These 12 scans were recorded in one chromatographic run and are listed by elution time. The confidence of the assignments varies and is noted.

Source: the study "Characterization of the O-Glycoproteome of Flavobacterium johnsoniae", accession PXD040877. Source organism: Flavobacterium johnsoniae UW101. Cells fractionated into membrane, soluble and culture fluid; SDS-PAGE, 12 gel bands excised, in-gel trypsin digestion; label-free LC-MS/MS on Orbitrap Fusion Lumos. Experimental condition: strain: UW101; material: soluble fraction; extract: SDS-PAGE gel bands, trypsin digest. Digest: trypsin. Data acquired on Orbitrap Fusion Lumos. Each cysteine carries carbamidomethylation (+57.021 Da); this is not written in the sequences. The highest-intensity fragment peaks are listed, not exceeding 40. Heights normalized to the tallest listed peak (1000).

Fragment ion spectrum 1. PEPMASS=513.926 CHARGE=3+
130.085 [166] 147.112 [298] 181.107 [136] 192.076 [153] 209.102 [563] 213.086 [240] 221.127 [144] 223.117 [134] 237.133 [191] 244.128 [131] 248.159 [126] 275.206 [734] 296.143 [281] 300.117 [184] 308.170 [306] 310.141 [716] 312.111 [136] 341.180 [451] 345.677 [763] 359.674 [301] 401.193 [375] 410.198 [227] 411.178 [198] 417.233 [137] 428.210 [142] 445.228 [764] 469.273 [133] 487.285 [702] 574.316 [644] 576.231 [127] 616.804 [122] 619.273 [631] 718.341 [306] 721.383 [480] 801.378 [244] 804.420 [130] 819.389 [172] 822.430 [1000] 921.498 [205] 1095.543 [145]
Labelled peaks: none
What it could be: unidentified
Measured neutral mass: 1538.756 Da

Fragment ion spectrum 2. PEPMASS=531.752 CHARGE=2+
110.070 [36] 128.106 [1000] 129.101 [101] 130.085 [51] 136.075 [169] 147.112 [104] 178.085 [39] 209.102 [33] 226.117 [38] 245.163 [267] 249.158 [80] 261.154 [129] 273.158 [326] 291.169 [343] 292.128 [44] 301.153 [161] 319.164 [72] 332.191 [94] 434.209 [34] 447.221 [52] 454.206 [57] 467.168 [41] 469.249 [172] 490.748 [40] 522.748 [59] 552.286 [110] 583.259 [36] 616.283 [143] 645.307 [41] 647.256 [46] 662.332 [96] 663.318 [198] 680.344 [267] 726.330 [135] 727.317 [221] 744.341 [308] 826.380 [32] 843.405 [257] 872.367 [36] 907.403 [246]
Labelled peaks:
147.112: y1
261.154: y2
332.191: y3
469.249: y4
616.283: y5
744.341: y6
907.403: y7
454.206: y7++
319.164: b2
447.221: b3
129.101: y1-H2O
130.085: y1-NH3
552.286: y5-CH4SO
680.344: y6-CH4SO
727.317: y6-NH3
843.405: y7-CH4SO
301.153: b2-H2O
128.106: a1
291.169: a2
522.748: prec-H2O++
209.102: int. HA
292.128: int. YQ
110.070: immonium H
136.075: immonium Y
What it could be:
1. (ac)-IYQM(ox)HANK (leaning, 80%)
2. something else (doubtful, 20%)
Measured neutral mass: 1061.489 Da

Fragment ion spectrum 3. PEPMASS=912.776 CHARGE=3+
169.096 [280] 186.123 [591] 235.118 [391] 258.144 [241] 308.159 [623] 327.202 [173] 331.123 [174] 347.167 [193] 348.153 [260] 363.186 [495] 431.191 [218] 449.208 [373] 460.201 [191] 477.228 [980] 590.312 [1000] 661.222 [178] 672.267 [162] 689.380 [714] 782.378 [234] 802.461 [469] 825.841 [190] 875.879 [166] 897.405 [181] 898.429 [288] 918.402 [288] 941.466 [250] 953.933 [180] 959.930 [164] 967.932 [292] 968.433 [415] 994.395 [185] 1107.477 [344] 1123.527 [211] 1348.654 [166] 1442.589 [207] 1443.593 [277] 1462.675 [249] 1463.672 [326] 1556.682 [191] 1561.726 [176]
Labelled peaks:
363.186: y3
477.228: y4
590.312: y5
689.380: y6
802.461: y7
1462.675: y13
898.429: y16++
186.123: b2
941.466: b8
918.402: b16++
967.932: b17++
258.144: y2-H2O
460.201: y4-NH3
169.096: b2-NH3
235.118: int. PH
327.202: int. NVI
331.123: int. NSE
968.433: b17++ isotope
1463.672: y13 isotope
What it could be:
1. GKYKP(ox)SYTPHVDCGDNVIVINSEK (doubtful, 35%)
2. something else (leaning, 65%)
Measured neutral mass: 2735.306 Da

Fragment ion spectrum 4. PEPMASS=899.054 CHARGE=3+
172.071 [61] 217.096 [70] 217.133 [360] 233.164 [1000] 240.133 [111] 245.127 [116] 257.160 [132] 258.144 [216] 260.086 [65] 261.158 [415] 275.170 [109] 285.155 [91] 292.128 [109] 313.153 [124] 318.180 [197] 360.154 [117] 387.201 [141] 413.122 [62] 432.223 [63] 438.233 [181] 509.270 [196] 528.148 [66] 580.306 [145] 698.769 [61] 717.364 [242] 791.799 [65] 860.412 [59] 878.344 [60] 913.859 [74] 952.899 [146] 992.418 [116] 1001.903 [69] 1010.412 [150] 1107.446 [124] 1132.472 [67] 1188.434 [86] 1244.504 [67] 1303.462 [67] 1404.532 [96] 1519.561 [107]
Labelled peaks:
275.170: y2
438.233: y3
509.270: y4
580.306: y5
717.364: y6
992.418: y8
1107.446: y9
1244.504: y10
1404.532: y11
1519.561: y12
952.899: y16++
1010.412: y17++
1132.472: y19++
261.158: b2
318.180: b3
432.223: b4
257.160: y2-H2O
258.144: y2-NH3
1001.903: y17-NH3++
233.164: a2
172.071: int. GN
217.133: int. PF-CO
245.127: int. PF
260.086: int. N(deam)GS
285.155: int. LGN
292.128: int. YQ
360.154: int. PFN(deam)
413.122: int. DCH
528.148: int. DCHD
What it could be:
1. FLGNPFN(deam)GSIKDCHDCDHAAYQK (fairly confident, 90%)
From protein: Tetratricopeptide repeat protein (Fjoh_0660, A5FM68) | Location: 598-620 | Measured neutral mass: 2694.140 Da

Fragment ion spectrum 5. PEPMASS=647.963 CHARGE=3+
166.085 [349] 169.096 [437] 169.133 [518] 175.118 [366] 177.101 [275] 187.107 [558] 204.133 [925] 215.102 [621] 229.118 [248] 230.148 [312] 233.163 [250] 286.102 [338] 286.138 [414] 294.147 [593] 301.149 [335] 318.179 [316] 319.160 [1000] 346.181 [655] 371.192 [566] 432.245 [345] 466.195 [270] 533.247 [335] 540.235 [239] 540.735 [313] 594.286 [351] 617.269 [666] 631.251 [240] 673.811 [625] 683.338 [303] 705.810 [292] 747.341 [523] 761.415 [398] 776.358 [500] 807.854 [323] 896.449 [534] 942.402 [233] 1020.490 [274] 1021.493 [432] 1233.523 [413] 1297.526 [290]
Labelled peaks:
294.147: y2
466.195: y4
594.286: y5
1297.526: y11
705.810: y12++
807.854: y14++
215.102: b2
230.148: y2-CH4SO
1233.523: y11-CH4SO
673.811: y12-CH4SO++
187.107: a2
What it could be:
1. VDLGFIGSCM(diox)VHKGDM(ox)K (tentative, 40%)
2. something else (tentative, 60%)
Measured neutral mass: 1940.867 Da

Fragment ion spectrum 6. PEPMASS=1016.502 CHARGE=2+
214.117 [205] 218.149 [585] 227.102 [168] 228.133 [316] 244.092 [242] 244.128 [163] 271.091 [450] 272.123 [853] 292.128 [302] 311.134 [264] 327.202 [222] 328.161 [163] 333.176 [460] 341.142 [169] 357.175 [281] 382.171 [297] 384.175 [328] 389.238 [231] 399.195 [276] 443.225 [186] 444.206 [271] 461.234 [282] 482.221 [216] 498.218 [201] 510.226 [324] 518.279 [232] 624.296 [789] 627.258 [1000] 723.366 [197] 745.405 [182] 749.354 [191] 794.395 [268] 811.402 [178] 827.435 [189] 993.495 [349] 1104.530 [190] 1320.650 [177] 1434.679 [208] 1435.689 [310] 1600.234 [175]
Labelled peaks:
218.149: y2
333.176: y3
461.234: y4
624.296: y5
723.366: y6
794.395: y7
993.495: y9
1320.650: y12
1434.679: y13
272.123: b3
443.225: y4-H2O
444.206: y4-NH3
1104.530: y10-NH3
482.221: b5-NH3
244.128: a3
214.117: int. NV
228.133: int. IN
244.092: int. QN(deam)
292.128: int. YQ
327.202: int. VIN
328.161: int. NVN
399.195: int. NVNA
1435.689: y13 isotope
What it could be:
1. GDVINVNAQQAQAVYQN(deam)AK (confident, 99%)
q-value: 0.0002 | From protein: Efflux transporter, RND family, MFP subunit (Fjoh_1267, A5FKH6) | Location: 103-121 | Measured neutral mass: 2030.989 Da

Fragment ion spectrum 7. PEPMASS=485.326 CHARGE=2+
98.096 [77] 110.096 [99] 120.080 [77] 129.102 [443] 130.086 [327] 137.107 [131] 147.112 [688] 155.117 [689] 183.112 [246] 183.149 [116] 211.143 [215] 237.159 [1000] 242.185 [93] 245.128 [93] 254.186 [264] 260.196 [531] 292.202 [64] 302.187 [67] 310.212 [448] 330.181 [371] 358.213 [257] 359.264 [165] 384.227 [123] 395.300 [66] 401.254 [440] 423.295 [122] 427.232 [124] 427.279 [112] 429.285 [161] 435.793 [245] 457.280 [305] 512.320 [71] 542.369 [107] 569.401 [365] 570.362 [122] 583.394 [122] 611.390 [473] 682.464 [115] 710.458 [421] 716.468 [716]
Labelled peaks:
147.112: y1
260.196: y2
359.264: y3
569.401: y5
716.468: y6
254.186: b2
401.254: b3
611.390: b5
710.458: b6
129.102: y1-H2O
130.086: y1-NH3
242.185: y2-H2O
237.159: b2-NH3
384.227: b3-NH3
98.096: a1
583.394: a5
682.464: a6
183.149: int. PI-CO
211.143: int. PI
245.128: int. FP
310.212: int. PIV
358.213: int. FPI
423.295: int. PIVI
457.280: int. FPIV
120.080: immonium F
What it could be:
1. (+26)-VKFPIVIK (fairly confident, 90%)
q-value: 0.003 | From protein: DUF4348 domain-containing protein (Fjoh_2932, A5FFR7) | Location: 48-55 | Measured neutral mass: 968.637 Da

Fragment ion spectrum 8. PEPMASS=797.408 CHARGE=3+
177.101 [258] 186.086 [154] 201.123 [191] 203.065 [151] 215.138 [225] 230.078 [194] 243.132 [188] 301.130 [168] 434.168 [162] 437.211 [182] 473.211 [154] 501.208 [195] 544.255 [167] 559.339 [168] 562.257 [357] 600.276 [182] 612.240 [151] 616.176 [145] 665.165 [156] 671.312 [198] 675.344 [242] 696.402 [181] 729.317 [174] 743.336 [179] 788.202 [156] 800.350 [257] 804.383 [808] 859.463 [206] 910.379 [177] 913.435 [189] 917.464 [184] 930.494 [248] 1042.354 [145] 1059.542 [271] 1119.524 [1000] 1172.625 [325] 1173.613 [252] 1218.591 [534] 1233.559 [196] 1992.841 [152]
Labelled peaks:
559.339: y5
696.402: y6
859.463: y7
930.494: y8
1059.542: y9
1172.625: y10
562.257: b5
675.344: b6
804.383: b7
917.464: b8
1119.524: b10
1218.591: b11
201.123: int. IS
203.065: int. SD
215.138: int. IE-CO
243.132: int. IE
301.130: int. YH
437.211: int. HEVA
501.208: int. EAYH
What it could be:
1. KGFNDIEISDVIEAYHEVAIK (confident, 99%)
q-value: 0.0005 | From protein: Translation initiation factor IF-2 (infB, A5FJF9) | Location: 932-952 | Measured neutral mass: 2389.202 Da

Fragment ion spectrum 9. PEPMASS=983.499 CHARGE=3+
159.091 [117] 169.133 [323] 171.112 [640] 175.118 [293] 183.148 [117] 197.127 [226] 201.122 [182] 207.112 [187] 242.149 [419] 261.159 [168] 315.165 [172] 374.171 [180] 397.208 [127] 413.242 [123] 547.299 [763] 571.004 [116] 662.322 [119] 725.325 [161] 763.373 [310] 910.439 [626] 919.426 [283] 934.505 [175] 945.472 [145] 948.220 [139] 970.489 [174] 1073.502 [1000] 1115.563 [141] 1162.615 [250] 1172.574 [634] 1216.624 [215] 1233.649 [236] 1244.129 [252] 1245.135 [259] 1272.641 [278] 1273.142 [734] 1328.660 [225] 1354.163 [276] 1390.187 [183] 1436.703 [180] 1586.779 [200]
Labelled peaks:
175.118: y1
547.299: y4
662.322: y5
763.373: y6
910.439: y7
1073.502: y8
1172.574: y9
1328.660: y11
1115.563: y19++
1244.129: y22++
1272.641: y23++
1354.163: y24++
171.112: b2
242.149: b3
201.122: int. SL
315.165: int. GGSL
1273.142: y23++ isotope
What it could be:
1. GLAYGGSLIRPE(me)ATGYGVVYFTDQMLR (fairly confident, 85%)
2. something else (doubtful, 15%)
From protein: Glutamate dehydrogenase (Fjoh_0708, A5FM33) | Location: 196-222 | Measured neutral mass: 2947.475 Da

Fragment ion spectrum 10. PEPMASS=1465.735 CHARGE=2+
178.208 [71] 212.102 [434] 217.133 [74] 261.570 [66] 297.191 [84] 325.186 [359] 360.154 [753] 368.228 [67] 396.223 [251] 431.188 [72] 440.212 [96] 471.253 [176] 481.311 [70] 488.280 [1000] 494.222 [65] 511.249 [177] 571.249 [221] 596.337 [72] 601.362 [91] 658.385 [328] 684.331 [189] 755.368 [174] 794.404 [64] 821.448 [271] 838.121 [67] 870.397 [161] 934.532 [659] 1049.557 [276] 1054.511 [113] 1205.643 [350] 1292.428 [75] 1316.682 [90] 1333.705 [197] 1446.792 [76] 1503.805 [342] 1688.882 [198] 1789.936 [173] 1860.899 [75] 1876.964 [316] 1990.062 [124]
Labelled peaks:
488.280: y4
601.362: y5
658.385: y6
821.448: y7
934.532: y8
1049.557: y9
1205.643: y11
1333.705: y12
1446.792: y13
1503.805: y14
1688.882: y16
1789.936: y17
1876.964: y18
1990.062: y19
431.188: b4
870.397: b8
1054.511: b10
471.253: y4-NH3
1316.682: y12-NH3
212.102: int. PN
325.186: int. PNI
360.154: int. PFD
396.223: int. PNIA
440.212: int. DPNI
571.249: int. PFDPN
596.337: int. PNIALS
684.331: int. PFDPNI
What it could be:
1. DAPFDPNIALSTGQGLQGVDIYGLPSTR(me2) (fairly confident, 85%)
2. something else (doubtful, 15%)
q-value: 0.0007 | From protein: SusC-like TonB-dependent receptor (Fjoh_4559, A5FB67) | Location: 973-1000 | Measured neutral mass: 2929.455 Da

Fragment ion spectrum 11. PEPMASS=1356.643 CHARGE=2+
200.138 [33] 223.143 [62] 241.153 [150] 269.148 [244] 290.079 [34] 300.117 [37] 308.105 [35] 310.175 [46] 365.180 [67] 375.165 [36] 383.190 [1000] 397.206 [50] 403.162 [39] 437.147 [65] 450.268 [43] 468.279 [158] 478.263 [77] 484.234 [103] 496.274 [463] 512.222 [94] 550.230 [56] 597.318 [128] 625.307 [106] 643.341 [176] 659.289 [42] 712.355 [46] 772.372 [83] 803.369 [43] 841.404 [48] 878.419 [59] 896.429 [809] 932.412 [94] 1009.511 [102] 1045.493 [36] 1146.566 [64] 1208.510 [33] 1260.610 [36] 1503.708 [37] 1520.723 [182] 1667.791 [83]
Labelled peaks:
310.175: y2
397.206: y3
484.234: y4
597.318: y5
896.429: y8
1009.511: y9
1146.566: y10
1260.610: y11
1520.723: y13
1667.791: y14
269.148: b2
383.190: b3
496.274: b4
643.341: b5
803.369: b6
932.412: b7
1045.493: b8
878.419: y8-H2O
1503.708: y13-NH3
365.180: b3-H2O
478.263: b4-H2O
241.153: a2
468.279: a4
290.079: int. CE
300.117: int. PSD
308.105: int. FC
375.165: int. PYN
403.162: int. CEI
437.147: int. FCE
512.222: int. PYNH
550.230: int. IFCE
625.307: int. PYNHI
What it could be:
1. (+26)-ELNIFCEIFPYNHIPSDLSSYK (fairly confident, 90%)
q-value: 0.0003 | From protein: GMP synthase [glutamine-hydrolyzing] (guaA, A5FHB4) | Location: 24-45 | Measured neutral mass: 2711.271 Da

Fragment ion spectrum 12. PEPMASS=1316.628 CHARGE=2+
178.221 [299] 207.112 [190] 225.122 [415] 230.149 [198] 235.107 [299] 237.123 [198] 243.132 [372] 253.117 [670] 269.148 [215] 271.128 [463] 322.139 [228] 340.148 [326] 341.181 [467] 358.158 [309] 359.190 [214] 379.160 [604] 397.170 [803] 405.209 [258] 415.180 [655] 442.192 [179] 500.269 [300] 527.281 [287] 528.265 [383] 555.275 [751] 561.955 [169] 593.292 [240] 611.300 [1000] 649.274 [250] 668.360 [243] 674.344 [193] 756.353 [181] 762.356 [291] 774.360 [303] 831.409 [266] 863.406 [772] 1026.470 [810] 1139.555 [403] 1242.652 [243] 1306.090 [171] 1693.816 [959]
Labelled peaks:
405.209: y4
649.274: y6
762.356: y7
863.406: y8
1026.470: y9
1139.555: y10
1693.816: y15
271.128: b2
358.158: b3
415.180: b4
528.265: b5
253.117: b2-H2O
340.148: b3-H2O
397.170: b4-H2O
611.300: b6-H2O
774.360: b7-H2O
243.132: a2
500.269: a5
359.190: int. SGIT
442.192: int. PETN
555.275: int. PETNI
668.360: int. PETNII
What it could be:
1. (ac)-EVSGITYFPETNIIYTLEDSGNK (fairly confident, 90%)
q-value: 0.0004 | From protein: Hypothetical lipoprotein (Fjoh_4930, A5FA36) | Location: 36-58 | Measured neutral mass: 2631.241 Da